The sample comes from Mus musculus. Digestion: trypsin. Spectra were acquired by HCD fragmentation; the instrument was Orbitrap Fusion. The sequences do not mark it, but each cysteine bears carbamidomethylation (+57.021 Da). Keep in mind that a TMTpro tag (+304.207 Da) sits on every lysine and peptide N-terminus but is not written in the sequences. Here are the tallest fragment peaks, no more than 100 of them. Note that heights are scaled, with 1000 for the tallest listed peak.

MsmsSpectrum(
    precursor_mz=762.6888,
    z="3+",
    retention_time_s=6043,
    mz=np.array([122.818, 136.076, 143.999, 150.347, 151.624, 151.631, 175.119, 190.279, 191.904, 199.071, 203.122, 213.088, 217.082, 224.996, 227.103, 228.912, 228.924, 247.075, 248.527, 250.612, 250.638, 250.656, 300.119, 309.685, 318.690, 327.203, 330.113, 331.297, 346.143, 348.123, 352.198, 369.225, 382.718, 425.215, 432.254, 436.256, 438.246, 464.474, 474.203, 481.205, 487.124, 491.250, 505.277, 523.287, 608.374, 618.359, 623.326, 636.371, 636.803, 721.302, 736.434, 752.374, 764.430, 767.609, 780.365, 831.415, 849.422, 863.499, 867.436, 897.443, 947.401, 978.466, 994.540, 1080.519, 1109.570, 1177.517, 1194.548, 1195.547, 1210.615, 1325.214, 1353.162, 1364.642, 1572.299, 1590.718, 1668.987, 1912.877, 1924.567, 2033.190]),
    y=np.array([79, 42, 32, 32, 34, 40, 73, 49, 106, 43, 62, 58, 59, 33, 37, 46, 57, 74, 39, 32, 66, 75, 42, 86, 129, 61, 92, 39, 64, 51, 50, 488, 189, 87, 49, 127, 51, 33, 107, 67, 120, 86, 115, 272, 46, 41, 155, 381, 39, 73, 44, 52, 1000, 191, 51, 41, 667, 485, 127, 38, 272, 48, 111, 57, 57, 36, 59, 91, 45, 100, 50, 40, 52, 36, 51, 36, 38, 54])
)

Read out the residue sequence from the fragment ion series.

The precursor is at m/z 762.6888, its charge is 3+, and its neutral mass is 2285.045 Da.

With water plus a proton (19.018) as the starting point, the y ladder from the C-terminus reads:
y1 175.119: +156.101 = R
y3 369.225: +194.106 = maybe P + P
y ion 721.302: +352.077 = a stretch that the mass alone does not identify
y ion 947.401: +226.099 = a gap consistent with E + P
The gap from the last y ion to the whole peptide (MH+) is 1338.65, which corresponds to a stretch that the mass alone does not identify

b ions read from the N-terminal end; the starting point is a proton (1.007):
b1 436.256: +435.249 = M with the terminal +304.21
b2 523.287: +87.031 = S
b3 636.371: +113.084 = L/I
b4 764.430: +128.059 = Q
b5 863.499: +99.069 = V
b6 994.540: +131.041 = M
b7 1109.570: +115.030 = D
b8 1210.615: +101.045 = T

b 1210.615 plus y 947.401 differs from the neutral mass plus two protons by 129.04 = E

These singly charged ions give only part of the sequence: MSLQVMDTE[226.099][352.077][194.106]R. Mass does not tell L from I, so L stands for either.

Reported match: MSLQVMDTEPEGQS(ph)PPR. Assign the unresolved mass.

- PE: calculated 226.095, observed 226.099
- GQS(ph): calculated 352.078, observed 352.077
- PP: calculated 194.106, observed 194.106
Peptide mass: 2285.039 Da (calculated).

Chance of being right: 99%
Assignments: 175.119 y1 +R; 369.225 y3 +PP; 721.302 y6 +GQS(ph); 947.401 y8 +PE; 474.203 y8^2; 436.256 b1 +M; 523.287 b2 +S; 636.371 b3 +L; 764.430 b4 +Q; 863.499 b5 +V; 994.540 b6 +M; 1109.570 b7 +D; 1210.615 b8 +T; 352.198 y3-17; 438.246 y4-98; 623.326 y6-98; 752.374 y7-98; 849.422 y8-98; 425.215 y8-98^2; 978.466 y9-98; 1194.548 y11-98; 505.277 b2-18; 618.359 b3-18; 608.374 a3; 736.434 a4; 199.071 int(DT-18); 217.082 int(DT); 227.103 int(EP); 247.075 int(MD); 330.113 int(MDT-18); 346.143 int(VMD); 348.123 int(MDT)